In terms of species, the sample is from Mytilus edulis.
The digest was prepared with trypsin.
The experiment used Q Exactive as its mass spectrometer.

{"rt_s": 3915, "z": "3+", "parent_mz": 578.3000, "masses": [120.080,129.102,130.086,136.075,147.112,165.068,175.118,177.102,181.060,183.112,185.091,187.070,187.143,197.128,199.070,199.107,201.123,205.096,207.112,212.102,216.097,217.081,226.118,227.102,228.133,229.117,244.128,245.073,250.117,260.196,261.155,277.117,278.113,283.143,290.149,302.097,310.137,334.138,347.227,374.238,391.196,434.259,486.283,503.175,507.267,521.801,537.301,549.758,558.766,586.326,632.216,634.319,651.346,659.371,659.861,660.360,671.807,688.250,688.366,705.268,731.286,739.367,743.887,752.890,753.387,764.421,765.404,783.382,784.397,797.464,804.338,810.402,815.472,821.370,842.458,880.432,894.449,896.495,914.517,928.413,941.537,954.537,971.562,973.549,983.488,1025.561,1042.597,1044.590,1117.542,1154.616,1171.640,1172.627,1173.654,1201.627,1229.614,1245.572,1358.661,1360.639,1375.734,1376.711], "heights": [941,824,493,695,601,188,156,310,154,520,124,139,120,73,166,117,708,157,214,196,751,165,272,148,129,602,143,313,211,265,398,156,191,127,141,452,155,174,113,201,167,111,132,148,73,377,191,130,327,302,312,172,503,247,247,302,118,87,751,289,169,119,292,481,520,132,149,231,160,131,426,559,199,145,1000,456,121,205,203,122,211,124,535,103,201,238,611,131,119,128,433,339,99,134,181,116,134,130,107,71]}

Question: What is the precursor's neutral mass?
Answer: Evaluating 3 × (m/z − 1.00728) gives 1731.878 Da.

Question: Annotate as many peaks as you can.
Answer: 147.112 y1; 260.196 y2; 347.227 y3; 434.259 y4; 659.371 y6; 815.472 y7; 971.562 y9; 486.283 y9^2; 1042.597 y10; 521.801 y10^2; 1171.640 y11; 586.326 y11^2; 659.861 y12^2; 1375.734 y13; 688.366 y13^2; 752.890 y14^2; 810.402 y15^2; 229.117 b2; 129.102 y1-H2O; 130.086 y1-NH3; 797.464 y7-H2O; 954.537 y9-NH3; 1025.561 y10-NH3; 1154.616 y11-NH3; 651.346 y12-NH3^2; 743.887 y14-H2O^2; 201.123 a2; 228.133 internal AGV; 302.097 internal DEG; 334.138 internal EGF; 120.080 F immonium; 660.360 y12^2 M+1; 753.387 y14^2 M+1

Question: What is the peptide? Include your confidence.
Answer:
1. LDEGFEAGVRPQSSLK (confident, 99%)